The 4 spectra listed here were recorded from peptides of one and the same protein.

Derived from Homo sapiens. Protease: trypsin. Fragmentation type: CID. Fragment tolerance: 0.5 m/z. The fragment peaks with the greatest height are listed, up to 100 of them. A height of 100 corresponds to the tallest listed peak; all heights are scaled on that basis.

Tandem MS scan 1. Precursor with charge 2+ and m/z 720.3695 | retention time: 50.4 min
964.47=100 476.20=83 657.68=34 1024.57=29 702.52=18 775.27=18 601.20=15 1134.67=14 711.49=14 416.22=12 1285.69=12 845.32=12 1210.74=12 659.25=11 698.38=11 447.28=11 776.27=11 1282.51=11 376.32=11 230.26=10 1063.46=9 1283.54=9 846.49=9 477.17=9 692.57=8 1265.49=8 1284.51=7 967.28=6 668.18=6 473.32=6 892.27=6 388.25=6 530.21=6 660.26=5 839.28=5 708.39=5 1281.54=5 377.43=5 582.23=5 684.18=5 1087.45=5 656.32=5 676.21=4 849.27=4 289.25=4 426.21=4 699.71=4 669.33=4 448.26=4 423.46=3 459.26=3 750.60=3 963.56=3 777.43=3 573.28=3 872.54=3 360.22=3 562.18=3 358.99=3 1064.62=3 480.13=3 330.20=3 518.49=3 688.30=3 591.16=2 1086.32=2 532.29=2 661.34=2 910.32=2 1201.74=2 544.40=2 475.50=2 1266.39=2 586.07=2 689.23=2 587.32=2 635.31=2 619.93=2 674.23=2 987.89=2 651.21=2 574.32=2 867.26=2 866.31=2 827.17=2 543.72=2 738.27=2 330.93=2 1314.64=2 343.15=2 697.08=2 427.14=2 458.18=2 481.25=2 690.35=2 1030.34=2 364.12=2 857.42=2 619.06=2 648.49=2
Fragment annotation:
| m/z | ion |
|---|---|
| 360.22 | y3-NH3 |
| 388.25 | a1 |
| 416.22 | b1 |
| 459.26 | y4-NH3 |
| 473.32 | b2 |
| 476.20 | y4 |
| 477.17 | y4 M+1 |
| 530.21 | b3 |
| 591.16 | y5 |
| 601.20 | b4 |
| 702.52 | b5 |
| 711.49 | parent-H2O^2 |
| 839.28 | y7 |
| 910.32 | y8 |
| 964.47 | b7 |
| 1024.57 | y10 |
| 1063.46 | b8 |
| 1064.62 | b8 M+1 |
| 1134.67 | b9 |
| 1265.49 | b10 |
| 1266.39 | b10 M+1 |
Potential peptides:
1) [+229.1629]-WGGATFDVAMR - secure, 99%

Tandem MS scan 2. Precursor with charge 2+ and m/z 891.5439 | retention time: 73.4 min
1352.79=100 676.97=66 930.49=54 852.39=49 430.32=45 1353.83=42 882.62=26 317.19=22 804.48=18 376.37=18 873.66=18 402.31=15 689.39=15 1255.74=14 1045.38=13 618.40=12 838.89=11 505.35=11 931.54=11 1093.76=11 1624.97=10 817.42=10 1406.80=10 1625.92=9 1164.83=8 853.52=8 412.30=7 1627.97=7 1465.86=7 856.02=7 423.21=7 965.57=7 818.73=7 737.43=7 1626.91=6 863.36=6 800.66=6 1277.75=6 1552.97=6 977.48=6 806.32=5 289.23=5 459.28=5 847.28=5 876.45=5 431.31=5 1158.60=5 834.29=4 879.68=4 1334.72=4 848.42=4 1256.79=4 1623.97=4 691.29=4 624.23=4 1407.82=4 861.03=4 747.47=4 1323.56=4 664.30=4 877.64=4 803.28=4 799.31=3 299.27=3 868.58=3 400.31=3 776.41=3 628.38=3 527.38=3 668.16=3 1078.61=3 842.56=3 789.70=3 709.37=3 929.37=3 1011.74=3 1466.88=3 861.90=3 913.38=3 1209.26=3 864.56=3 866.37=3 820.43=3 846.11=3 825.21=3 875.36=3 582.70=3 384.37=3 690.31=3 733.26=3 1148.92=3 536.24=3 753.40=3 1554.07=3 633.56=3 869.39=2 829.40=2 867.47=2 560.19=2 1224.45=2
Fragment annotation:
| m/z | ion |
|---|---|
| 289.23 | a1 |
| 317.19 | b1 |
| 376.37 | y1 |
| 402.31 | a2 |
| 412.30 | b2-H2O |
| 430.32 | b2 |
| 431.31 | b2 M+1 |
| 505.35 | y2 |
| 527.38 | b3 |
| 618.40 | y3 |
| 628.38 | y9^2 |
| 676.97 | y10^2 |
| 689.39 | y4 |
| 690.31 | y4 M+1 |
| 737.43 | b5 |
| 817.42 | y5 |
| 852.39 | b6 |
| 853.52 | b6 M+1 |
| 882.62 | parent-H2O^2 |
| 930.49 | y6 |
| 931.54 | y6 M+1 |
| 965.57 | b7 |
| 1093.76 | b8 |
| 1158.60 | y8 |
| 1164.83 | b9 |
| 1255.74 | y9 |
| 1256.79 | y9 M+1 |
| 1277.75 | b10 |
| 1334.72 | y10-H2O |
| 1352.79 | y10 |
| 1353.83 | y10 M+1 |
| 1406.80 | b11 |
| 1407.82 | b11 M+1 |
| 1465.86 | y11 |
| 1466.88 | y11 M+1 |
Potential peptides:
1) [+229.1629]-SLPPLDLQALEK[+229.1629] - secure, 99%

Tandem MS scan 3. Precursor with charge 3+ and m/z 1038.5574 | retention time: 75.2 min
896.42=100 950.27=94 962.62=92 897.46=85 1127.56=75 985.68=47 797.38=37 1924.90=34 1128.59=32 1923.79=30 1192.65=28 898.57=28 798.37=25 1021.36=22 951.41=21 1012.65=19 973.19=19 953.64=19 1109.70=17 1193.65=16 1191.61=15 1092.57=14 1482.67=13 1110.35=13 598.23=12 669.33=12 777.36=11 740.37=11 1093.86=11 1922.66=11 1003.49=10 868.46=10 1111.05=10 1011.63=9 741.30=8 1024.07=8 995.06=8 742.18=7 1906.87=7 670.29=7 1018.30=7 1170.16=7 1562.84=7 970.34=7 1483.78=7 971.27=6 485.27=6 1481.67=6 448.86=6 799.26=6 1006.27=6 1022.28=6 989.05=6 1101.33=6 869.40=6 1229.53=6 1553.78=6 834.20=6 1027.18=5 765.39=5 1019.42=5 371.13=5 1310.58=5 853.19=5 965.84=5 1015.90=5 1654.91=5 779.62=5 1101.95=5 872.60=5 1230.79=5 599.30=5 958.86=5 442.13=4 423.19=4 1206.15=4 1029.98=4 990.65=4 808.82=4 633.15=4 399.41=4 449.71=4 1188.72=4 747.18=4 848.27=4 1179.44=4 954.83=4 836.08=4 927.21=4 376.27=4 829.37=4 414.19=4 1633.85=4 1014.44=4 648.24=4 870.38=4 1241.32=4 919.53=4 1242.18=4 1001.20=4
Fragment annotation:
| m/z | ion |
|---|---|
| 414.19 | b2 |
| 485.27 | b3 |
| 598.23 | b4 |
| 599.30 | b4 M+1 |
| 633.15 | y5 |
| 669.33 | b5 |
| 740.37 | b6 |
| 777.36 | y14^2 |
| 797.38 | b7 |
| 834.20 | y15^2 |
| 868.46 | a8 |
| 896.42 | b8 |
| 970.34 | y8 |
| 1011.63 | y19^2 |
| 1092.57 | b10 |
| 1109.70 | y21^2 |
| 1191.61 | b11 |
| 1481.67 | y13 |
| 1482.67 | b28-H2O^2 or b28-NH3^2 |
| 1922.66 | y18 |
Potential peptides:
1) [+229.1629]-AIAIAAGVPVVPGTDAPITSLHEAHEFSN - secure, 99%

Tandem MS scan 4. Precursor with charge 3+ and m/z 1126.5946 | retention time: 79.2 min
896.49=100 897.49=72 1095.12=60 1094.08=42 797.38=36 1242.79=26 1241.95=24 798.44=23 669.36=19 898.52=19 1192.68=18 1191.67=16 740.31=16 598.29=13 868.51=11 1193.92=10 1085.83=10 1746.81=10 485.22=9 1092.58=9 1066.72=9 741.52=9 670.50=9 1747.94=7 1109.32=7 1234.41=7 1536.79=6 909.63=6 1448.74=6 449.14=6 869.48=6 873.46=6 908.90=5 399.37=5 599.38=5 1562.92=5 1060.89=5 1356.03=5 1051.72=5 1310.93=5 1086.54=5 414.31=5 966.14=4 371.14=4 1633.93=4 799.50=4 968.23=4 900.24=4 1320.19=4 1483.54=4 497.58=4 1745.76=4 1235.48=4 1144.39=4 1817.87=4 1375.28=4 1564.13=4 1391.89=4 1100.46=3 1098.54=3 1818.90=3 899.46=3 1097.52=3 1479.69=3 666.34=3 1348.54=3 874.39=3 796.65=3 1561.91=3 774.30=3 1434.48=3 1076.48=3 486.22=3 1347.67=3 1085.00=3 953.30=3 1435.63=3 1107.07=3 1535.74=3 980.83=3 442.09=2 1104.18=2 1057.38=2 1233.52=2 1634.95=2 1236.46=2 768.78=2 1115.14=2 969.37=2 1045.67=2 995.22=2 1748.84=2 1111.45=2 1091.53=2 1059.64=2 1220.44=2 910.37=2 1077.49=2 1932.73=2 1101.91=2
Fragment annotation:
| m/z | ion |
|---|---|
| 414.31 | b2 |
| 485.22 | b3 |
| 486.22 | b3 M+1 |
| 598.29 | b4 |
| 599.38 | b4 M+1 |
| 669.36 | b5 |
| 670.50 | b5 M+1 |
| 740.31 | b6 |
| 797.38 | b7 |
| 798.44 | b7 M+1 |
| 868.51 | a8 |
| 896.49 | b8 |
| 897.49 | b8 M+1 |
| 908.90 | y16^2 |
| 968.23 | y8 |
| 969.37 | y8 M+1 |
| 1092.58 | b10 |
| 1094.08 | y20^2 |
| 1191.67 | b11 |
| 1192.68 | y22^2 |
| 1234.41 | y10 |
| 1235.48 | y10 M+1 |
| 1241.95 | y23^2 |
| 1434.48 | y12 |
| 1435.63 | y12 M+1 |
| 1561.91 | b15 |
| 1745.76 | y15 |
Potential peptides:
1) [+229.1629]-AIAIAAGVPVVPGTDAPITSLHEAHEFSNTY - secure, 99%

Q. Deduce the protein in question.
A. Pyruvate carboxylase, mitochondrial (PC, P11498).

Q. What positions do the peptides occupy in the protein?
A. AIAIAAGVPVVPGTDAPITSLHEAHEFSN (157-185), AIAIAAGVPVVPGTDAPITSLHEAHEFSNTY (157-187), WGGATFDVAMR (607-617), SLPPLDLQALEK (981-992).

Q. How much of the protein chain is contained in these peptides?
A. The peptides cover 54 of the 1178 residues, i.e. 5%.